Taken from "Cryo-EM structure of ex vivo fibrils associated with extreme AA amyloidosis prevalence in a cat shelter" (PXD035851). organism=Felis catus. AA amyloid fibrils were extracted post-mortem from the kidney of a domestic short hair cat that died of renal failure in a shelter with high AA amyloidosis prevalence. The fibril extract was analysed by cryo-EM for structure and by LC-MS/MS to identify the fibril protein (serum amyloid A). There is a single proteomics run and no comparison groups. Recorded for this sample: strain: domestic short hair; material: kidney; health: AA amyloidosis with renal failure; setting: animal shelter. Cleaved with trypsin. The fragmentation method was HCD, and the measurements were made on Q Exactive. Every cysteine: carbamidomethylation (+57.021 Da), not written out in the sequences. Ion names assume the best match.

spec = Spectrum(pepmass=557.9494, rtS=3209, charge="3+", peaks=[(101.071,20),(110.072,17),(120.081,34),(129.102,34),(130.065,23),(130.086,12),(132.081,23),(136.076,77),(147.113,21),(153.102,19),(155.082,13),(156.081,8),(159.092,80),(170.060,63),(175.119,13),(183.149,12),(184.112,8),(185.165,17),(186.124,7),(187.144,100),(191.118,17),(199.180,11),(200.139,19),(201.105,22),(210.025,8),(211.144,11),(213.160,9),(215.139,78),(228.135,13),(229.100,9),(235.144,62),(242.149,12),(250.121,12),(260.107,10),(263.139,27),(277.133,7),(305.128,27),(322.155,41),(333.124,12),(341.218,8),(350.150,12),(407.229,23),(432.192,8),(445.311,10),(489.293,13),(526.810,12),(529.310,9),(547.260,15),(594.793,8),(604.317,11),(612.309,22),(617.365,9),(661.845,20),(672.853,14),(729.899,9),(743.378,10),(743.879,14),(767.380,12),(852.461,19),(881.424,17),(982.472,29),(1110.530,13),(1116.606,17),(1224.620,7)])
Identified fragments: y1+ +K 147.113; y3+ +RW 489.293; y4+ +D 604.317; y5+ +Y 767.380; y6+ +N 881.424; y7+ +T 982.472; y8+ +Q 1110.530; y9++ +L 612.309; y10++ +V 661.845; y11++ +Y 743.378; b2+ +WY 350.150; y1-H2O+ 129.102; y1-NH3+ 130.086; y8-NH3++ 547.260; a2+ 322.155; internal VLQ 341.218; Q immonium 101.071; Y immonium 136.076; W immonium 159.092; y11++ 13C 743.879
Best match: WYVLQTNYDRWK (99%)
Elemental formula: C80H110N20O20
Calculated monoisotopic mass: 1670.8205 Da
Bond coverage: 10 of 11